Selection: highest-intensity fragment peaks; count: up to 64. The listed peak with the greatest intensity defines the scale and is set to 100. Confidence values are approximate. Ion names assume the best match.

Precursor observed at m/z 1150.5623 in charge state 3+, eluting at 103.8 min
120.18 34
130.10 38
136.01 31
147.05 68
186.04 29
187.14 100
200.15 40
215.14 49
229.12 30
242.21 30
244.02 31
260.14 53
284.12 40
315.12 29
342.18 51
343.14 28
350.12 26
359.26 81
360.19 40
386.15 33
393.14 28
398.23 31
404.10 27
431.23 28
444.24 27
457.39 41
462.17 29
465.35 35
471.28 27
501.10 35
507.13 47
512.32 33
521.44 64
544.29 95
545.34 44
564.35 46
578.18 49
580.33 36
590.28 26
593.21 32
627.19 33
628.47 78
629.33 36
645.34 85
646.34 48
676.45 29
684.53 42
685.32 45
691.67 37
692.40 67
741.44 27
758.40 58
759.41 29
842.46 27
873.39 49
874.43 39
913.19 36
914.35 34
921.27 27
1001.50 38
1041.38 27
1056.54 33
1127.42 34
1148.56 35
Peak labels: 147.05: y1 +K, 260.14: y2 +I, 359.26: y3 +V, 544.29: y5 +GQ, 645.34: y6 +T, 758.40: y7 +L, 873.39: y8 +D, 1001.50: y9 +Q, 1148.56: y10 +F, 1041.38: y18^2+, 215.14: b2 +DV, 1056.54: b10, 1127.42: b11 +A, 564.35: b11^2+, 628.47: b12^2+ +Q, 921.27: b17^2+, 242.21: y2-18, 187.14: a2, 284.12: a3, 741.44: y7-17 or b14^2+, 120.18: immonium F, 545.34: y5 isotope, 646.34: y6 isotope, 759.41: y7 isotope
Match: DVPGHTSFTNAQLLDIMM(ox)AQDFQDLTGQVIK
Estimated confidence: low, 60%
Alternatives: DVPGHTSFTNAQLLDIM(ox)MAQDFQDLTGQVIK - very low, 35%
The fragments leave the site open.

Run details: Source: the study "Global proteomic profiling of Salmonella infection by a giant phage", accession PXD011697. Source organism: Salmonella phage SPN3US. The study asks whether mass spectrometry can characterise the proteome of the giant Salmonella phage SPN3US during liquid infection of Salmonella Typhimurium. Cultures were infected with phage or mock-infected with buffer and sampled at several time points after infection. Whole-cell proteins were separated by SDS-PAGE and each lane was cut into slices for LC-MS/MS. Protease for the digest: trypsin. The data come from Orbitrap Fusion Lumos. Low-resolution MS/MS; allow 0.5 m/z on fragment masses.